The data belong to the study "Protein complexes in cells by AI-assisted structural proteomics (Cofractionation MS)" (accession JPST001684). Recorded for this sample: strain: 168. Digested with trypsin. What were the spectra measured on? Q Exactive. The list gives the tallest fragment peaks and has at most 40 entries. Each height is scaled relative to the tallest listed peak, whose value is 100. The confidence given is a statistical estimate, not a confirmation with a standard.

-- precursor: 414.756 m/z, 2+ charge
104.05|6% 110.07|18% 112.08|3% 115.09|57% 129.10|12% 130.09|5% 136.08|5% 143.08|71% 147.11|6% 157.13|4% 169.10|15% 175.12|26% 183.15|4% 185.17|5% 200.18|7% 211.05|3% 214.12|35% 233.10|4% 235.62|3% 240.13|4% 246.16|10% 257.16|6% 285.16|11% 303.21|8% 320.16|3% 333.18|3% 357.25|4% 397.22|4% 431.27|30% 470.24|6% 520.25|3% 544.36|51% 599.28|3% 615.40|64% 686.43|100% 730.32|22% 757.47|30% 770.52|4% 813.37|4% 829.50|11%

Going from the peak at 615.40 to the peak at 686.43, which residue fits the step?
The separation is 71.03, consistent with alanine (A) at residue mass 71.04.

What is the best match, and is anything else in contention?
AAAAIQKR
Conf.: 99%

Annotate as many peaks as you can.
  115.09 a2
  143.08 b2
  175.12 y1
  214.12 b3
  257.16 a4
  285.16 b4
  303.21 y2
  431.27 y3
  544.36 y4
  615.40 y5
  686.43 y6
  757.47 y7

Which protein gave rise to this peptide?
D-alanine--D-alanyl carrier protein ligase (dltA, P39581), residues 39 to 46.

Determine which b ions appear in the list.
b2, b3 and b4.

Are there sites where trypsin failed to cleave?
Missed cleavage count: 1; located after K7.